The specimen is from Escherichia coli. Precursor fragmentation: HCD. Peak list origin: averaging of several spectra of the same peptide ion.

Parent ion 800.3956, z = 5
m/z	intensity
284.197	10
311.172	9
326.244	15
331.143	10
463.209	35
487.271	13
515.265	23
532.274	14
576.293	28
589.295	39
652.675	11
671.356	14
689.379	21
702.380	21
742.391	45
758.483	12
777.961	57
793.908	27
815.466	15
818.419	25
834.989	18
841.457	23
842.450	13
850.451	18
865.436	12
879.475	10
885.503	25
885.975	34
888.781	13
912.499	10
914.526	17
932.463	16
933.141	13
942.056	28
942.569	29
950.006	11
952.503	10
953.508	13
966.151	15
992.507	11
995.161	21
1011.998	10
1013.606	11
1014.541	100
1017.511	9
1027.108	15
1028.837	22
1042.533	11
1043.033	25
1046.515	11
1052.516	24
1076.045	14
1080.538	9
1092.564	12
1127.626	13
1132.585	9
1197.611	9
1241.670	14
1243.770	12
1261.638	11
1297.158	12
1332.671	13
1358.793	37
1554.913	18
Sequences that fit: {"IIVAC(+57.02)GGAVATSTMAAEEIKELC(+57.02)QN(+0.98)HN(+0.98)IPVELIQC(+57.02)R": "85%"}
Mods: carbamidomethylation on C5, carbamidomethylation on C23, deamidation on N25, deamidation on N27 and carbamidomethylation on C35 | Explained intensity: 34% | Backbone bonds with an ion: 12 of 35 | From protein: PTS system galactitol-specific EIIB component (gatB, P37188) | Residues: 5-40 | Residues whose order the peaks leave open: I1-V3, A4-G7, T11-M14, A15-N27, P29-V30, Q34-R36
Assigned peaks:
y8	1014.54
b8	742.39
y3	463.21
y4	576.29
b21-H2O^2	1043.03
y6	818.42
internal LIQC(+57.02)	515.27
b9	841.46
y5	689.38
b3	326.24
b7	671.36
b14	1332.67
y9	1127.63
b9+i	842.45
internal IVA	284.20
b10	912.50
internal VAC(+57.02)	331.14